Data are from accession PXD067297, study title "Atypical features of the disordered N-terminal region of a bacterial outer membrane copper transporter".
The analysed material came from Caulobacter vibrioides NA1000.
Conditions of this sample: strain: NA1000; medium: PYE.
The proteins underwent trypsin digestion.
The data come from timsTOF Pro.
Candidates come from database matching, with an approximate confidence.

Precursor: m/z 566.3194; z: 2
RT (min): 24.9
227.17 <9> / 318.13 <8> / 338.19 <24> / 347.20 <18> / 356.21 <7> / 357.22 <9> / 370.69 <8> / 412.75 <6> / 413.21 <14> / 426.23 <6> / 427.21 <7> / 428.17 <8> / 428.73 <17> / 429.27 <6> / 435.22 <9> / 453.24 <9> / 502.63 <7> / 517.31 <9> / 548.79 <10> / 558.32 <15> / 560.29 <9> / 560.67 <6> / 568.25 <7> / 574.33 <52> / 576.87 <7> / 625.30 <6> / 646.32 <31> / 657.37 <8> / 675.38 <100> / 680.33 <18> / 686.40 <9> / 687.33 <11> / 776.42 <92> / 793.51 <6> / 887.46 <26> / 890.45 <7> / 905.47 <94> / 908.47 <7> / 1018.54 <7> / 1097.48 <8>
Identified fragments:
- 347.20: y3 +TAR
- 517.31: y5 +GL
- 574.33: y6 +G
- 675.38: y7 +T
- 338.19: y7^2
- 776.42: y8 +T
- 905.47: y9 +Q(deam)
- 453.24: y9^2
- 1018.54: y10 +I
- 356.21: b3 +LIQ(deam)
- 558.32: b5 +TT
- 657.37: y7-H2O
- 887.46: y9-H2O
Best hit: LIQ(deam)TTGGLTAR, 99%
Chemical formula: C48H86N14O17 | Calculated mass: 1130.6295 Da | Precursor error: -4.7 ppm | Backbone bonds with an ion: 7 of 10 | Protein's organism: Caulobacter vibrioides | Observed mass: 1130.624 Da | Residues the ladder does not order: G7-L8, T9-R11